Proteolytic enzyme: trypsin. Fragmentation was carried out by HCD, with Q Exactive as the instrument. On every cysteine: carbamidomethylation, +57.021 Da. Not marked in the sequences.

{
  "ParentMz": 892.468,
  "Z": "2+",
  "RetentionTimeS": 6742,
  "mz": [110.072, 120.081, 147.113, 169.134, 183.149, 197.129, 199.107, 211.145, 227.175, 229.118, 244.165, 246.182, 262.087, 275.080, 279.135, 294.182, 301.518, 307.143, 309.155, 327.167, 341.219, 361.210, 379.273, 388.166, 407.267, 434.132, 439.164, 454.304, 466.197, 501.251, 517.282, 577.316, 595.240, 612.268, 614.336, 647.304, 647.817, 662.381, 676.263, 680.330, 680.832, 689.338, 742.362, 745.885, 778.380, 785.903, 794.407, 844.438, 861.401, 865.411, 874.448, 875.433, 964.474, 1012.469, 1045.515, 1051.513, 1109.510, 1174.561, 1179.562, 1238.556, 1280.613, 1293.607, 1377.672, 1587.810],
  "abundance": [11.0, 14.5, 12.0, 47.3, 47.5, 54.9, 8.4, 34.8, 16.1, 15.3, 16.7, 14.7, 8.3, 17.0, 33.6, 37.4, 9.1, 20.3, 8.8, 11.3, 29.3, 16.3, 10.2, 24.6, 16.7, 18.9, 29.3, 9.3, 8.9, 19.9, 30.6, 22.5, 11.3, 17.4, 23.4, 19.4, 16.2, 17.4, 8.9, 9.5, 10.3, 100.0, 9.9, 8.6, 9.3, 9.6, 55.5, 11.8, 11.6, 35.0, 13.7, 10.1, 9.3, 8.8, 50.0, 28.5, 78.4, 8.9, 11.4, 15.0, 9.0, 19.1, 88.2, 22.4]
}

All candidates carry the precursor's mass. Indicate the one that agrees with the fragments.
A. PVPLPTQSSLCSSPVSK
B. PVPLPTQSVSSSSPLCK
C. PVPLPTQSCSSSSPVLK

Option: B; peptide: PVPLPTQSVSSSSPLCK.

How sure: very high, 99%
Labelled peaks: 147.11 is y1; 169.13 is a2; 183.15 is internal PL-CO; 197.13 is b2; 199.11 is internal PT; 211.15 is internal PL; 294.18 is b3; 307.14 is y2; 309.16 is internal PTQ-H2O; 327.17 is internal PTQ; 379.27 is a4; 407.27 is b4; 517.28 is y4; 680.33 is y13-H2O++; 680.83 is y13-NH3++; 689.34 is y13++; 745.89 is y14++; 778.38 is y7; 785.90 is y15-NH3++; 794.41 is y15++; 865.41 is y8; 964.47 is y9; 1051.51 is y10; 1179.56 is y11; 1280.61 is y12; 1377.67 is y13; 1587.81 is y15